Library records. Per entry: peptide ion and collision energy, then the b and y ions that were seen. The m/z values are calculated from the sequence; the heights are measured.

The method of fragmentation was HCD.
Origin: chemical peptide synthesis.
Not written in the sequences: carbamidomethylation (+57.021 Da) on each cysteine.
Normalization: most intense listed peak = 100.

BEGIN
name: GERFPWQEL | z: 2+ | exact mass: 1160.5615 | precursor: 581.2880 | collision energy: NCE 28
MZ | Rel. Int. | assignment
132.102 | 26 | y1
187.071 | 3 | b2
261.145 | 15 | y2
294.150 | 11 | b5²⁺
343.172 | 18 | b3
387.190 | 27 | b6²⁺
389.203 | 8 | y3
451.219 | 40 | b7²⁺
490.241 | 32 | b4
515.741 | 40 | b8²⁺
575.282 | 2 | y4
587.294 | 13 | b5
672.335 | 8 | y5
773.373 | 71 | b6
819.404 | 4 | y6
901.432 | 100 | b7
975.505 | 4 | y7
1030.474 | 26 | b8
END

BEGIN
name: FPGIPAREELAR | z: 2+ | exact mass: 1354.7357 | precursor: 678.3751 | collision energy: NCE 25
MZ | Rel. Int. | assignment
175.119 | 95 | y1
246.156 | 9 | y2
302.150 | 36 | b3
359.240 | 64 | y3
415.234 | 55 | b4
471.262 | 32 | y8²⁺
488.283 | 41 | y4
527.804 | 14 | y9²⁺
556.315 | 100 | y10²⁺
604.841 | 23 | y11²⁺
617.325 | 9 | y5
868.468 | 36 | b8
941.516 | 23 | y8
997.510 | 68 | b9
1181.631 | 68 | b11
END

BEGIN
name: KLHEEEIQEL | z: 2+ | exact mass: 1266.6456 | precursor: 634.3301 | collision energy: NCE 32
MZ | Rel. Int. | assignment
132.102 | 40 | y1
242.186 | 4 | b2
261.145 | 10 | y2
319.169 | 2 | b5²⁺
379.245 | 20 | b3
383.690 | 29 | b6²⁺
389.203 | 8 | y3
440.232 | 39 | b7²⁺
504.261 | 52 | b8²⁺
508.288 | 11 | b4
568.783 | 25 | b9²⁺
637.330 | 18 | b5
766.373 | 98 | b6
879.457 | 100 | b7
1007.516 | 56 | b8
1026.474 | 2 | y8
1136.558 | 16 | b9
END

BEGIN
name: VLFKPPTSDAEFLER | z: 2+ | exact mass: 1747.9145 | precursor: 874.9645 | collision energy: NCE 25
MZ | Rel. Int. | assignment
175.119 | 2 | y1
213.160 | 19 | b2
360.228 | 19 | b3
488.323 | 11 | b4
564.314 | 2 | y4
585.376 | 4 | b5
631.307 | 38 | y11²⁺
695.354 | 14 | y12²⁺
764.394 | 5 | y6
768.888 | 10 | y13²⁺
825.430 | 1 | y14²⁺
985.535 | 1 | b9
1164.553 | 8 | y10
1261.606 | 100 | y11
1389.701 | 1 | y12
1536.769 | 1 | y13
END

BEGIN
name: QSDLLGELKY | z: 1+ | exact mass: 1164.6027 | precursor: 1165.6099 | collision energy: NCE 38
MZ | Rel. Int. | assignment
216.098 | 28 | b2
310.176 | 42 | y2
331.125 | 100 | b3
423.260 | 8 | y3
444.209 | 29 | b4
557.293 | 4 | b5
609.324 | 9 | y5
614.314 | 4 | b6
722.408 | 3 | y6
743.357 | 4 | b7
835.492 | 2 | y7
1037.551 | 1 | y9
END

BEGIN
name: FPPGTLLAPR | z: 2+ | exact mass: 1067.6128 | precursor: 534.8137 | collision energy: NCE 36
MZ | Rel. Int. | assignment
175.119 | 2 | y1
245.128 | 8 | b2
272.172 | 4 | y2
343.209 | 4 | y3
412.753 | 12 | y8²⁺
456.293 | 7 | y4
461.279 | 32 | y9²⁺
569.377 | 4 | y5
670.425 | 4 | y6
727.446 | 13 | y7
824.499 | 100 | y8
921.552 | 2 | y9
END

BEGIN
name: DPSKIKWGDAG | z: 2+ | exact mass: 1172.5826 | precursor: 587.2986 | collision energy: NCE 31
MZ | Rel. Int. | assignment
147.076 | 5 | y2
213.087 | 7 | b2
300.119 | 6 | b3
428.214 | 4 | b4
437.743 | 5 | y8²⁺
456.751 | 9 | b8²⁺
481.259 | 11 | y9²⁺
505.204 | 5 | y5
514.264 | 9 | b9²⁺
529.785 | 100 | y10²⁺
541.298 | 6 | b5
549.783 | 5 | b10²⁺
633.299 | 14 | y6
669.393 | 2 | b6
746.383 | 20 | y7
855.472 | 2 | b7
874.478 | 9 | y8
912.494 | 2 | b8
961.510 | 10 | y9
END

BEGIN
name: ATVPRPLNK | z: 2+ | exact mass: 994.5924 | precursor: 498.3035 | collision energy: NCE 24
MZ | Rel. Int. | assignment
147.113 | 9 | y1
173.092 | 29 | b2
261.156 | 4 | y2
272.160 | 2 | b3
362.727 | 34 | y6²⁺
412.261 | 27 | y7²⁺
425.251 | 1 | b8²⁺
462.785 | 10 | y8²⁺
471.293 | 4 | y4
525.314 | 5 | b5
627.394 | 2 | y5
724.446 | 100 | y6
735.451 | 7 | b7
823.515 | 7 | y7
849.494 | 13 | b8
END

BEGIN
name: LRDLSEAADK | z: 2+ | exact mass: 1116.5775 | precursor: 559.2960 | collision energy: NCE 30
MZ | Rel. Int. | assignment
147.113 | 73 | y1
262.140 | 66 | y2
270.192 | 6 | b2
333.177 | 28 | y3
385.219 | 10 | b3
393.211 | 10 | b7²⁺
404.214 | 32 | y4
428.730 | 3 | b8²⁺
486.243 | 3 | b9²⁺
498.303 | 5 | b4
502.754 | 6 | y9²⁺
533.257 | 3 | y5
585.336 | 5 | b5
620.289 | 6 | y6
714.378 | 54 | b6
733.373 | 9 | y7
785.415 | 46 | b7
848.400 | 15 | y8
856.452 | 65 | b8
971.479 | 100 | b9
END

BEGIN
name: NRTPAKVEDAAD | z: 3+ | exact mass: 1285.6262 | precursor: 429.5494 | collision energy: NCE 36
MZ | Rel. Int. | assignment
134.045 | 100 | y1
205.082 | 13 | y2
271.151 | 14 | b2
334.696 | 3 | b6²⁺
372.199 | 16 | b3
384.230 | 15 | b7²⁺
448.751 | 22 | b8²⁺
469.252 | 1 | b4
506.265 | 13 | b9²⁺
540.289 | 70 | b5
541.783 | 2 | b10²⁺
668.384 | 33 | b6
767.452 | 6 | b7
896.495 | 10 | b8
1011.522 | 2 | b9
END

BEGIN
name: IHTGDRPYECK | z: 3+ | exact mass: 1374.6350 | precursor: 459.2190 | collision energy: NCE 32
MZ | Rel. Int. | assignment
147.113 | 12 | y1
251.150 | 46 | b2
307.143 | 32 | y2
348.655 | 2 | y5²⁺
352.198 | 3 | b3
426.705 | 11 | y6²⁺
436.186 | 3 | y3
512.729 | 21 | y8²⁺
535.257 | 2 | b9²⁺
563.253 | 100 | y9²⁺
599.249 | 2 | y4
615.272 | 2 | b10²⁺
631.783 | 15 | y10²⁺
696.302 | 8 | y5
852.403 | 1 | y6
1024.452 | 4 | y8
1125.499 | 3 | y9
END

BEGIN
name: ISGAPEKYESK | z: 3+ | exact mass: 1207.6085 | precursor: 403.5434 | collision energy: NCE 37
MZ | Rel. Int. | assignment
147.113 | 38 | y1
201.123 | 10 | b2
234.145 | 100 | y2
258.145 | 11 | b3
363.187 | 25 | y3
426.235 | 3 | b5
440.724 | 95 | y7²⁺
476.243 | 5 | y8²⁺
526.251 | 71 | y4
548.269 | 2 | y10²⁺
654.346 | 64 | y5
783.388 | 52 | y6
880.441 | 59 | y7
951.478 | 2 | y8
END

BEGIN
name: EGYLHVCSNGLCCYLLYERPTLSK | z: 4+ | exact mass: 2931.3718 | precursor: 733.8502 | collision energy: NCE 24
MZ | Rel. Int. | assignment
147.113 | 2 | y1
187.071 | 1 | b2
234.145 | 2 | y2
497.272 | 4 | y8²⁺
514.938 | 4 | y12³⁺
545.329 | 1 | y5
553.814 | 6 | y9²⁺
559.240 | 6 | b10²⁺
568.281 | 25 | y13³⁺
605.976 | 5 | y14³⁺
610.356 | 10 | y10²⁺
624.983 | 2 | y15³⁺
691.888 | 16 | y11²⁺
699.346 | 2 | b6
701.430 | 1 | y6
745.352 | 1 | y18³⁺
771.903 | 44 | y12²⁺
824.061 | 1 | y20³⁺
830.473 | 1 | y7
851.918 | 100 | y13²⁺
861.755 | 1 | y21³⁺
908.460 | 7 | y14²⁺
916.110 | 3 | y22³⁺
935.117 | 3 | y23³⁺
936.971 | 13 | y15²⁺
993.536 | 4 | y8
993.992 | 3 | y16²⁺
1037.508 | 3 | y17²⁺
1060.452 | 1 | b9
1106.620 | 2 | y9
1117.473 | 6 | b10
1230.557 | 2 | b11
END

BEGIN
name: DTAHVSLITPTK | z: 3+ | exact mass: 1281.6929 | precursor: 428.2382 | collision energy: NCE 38
MZ | Rel. Int. | assignment
147.113 | 40 | y1
173.110 | 6 | y3²⁺
217.082 | 5 | b2
223.634 | 5 | y4²⁺
248.160 | 50 | y2
345.213 | 100 | y3
425.178 | 55 | b4
446.261 | 42 | y4
524.246 | 29 | b5
559.345 | 6 | y5
611.278 | 34 | b6
724.362 | 8 | b7
759.461 | 6 | y7
858.529 | 3 | y8
END